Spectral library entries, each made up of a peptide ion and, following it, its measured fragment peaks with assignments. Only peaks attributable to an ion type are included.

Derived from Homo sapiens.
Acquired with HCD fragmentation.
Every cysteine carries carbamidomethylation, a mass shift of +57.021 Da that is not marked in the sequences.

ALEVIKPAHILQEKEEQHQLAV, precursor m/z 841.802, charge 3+
157.134 671 a(2)
185.129 772 b(2)
229.118 135 int(EV)
242.150 85 int(LQ)
242.187 157 int(IK)
243.134 98 int(LE)
266.125 95 int(QH)
306.156 145 int(PAH)
314.171 999 b(3)
342.202 92 int(LEV)
385.245 118 a(4)
412.256 75 y(4)-H2O
413.239 506 b(4)
419.240 111 int(PAHI)
480.288 227 b(9)++
526.324 113 b(5)
532.323 70 int(PAHIL)
536.829 80 b(10)++
567.326 83 y(5)
926.984 72 y(16)-NH3++
935.493 214 y(16)++
959.568 167 b(9)
979.039 92 b(17)++
999.545 140 y(17)++
1047.570 195 b(18)++
1210.604 75 y(10)
1338.667 87 y(11)
1451.750 85 y(12)
Conf.: 99%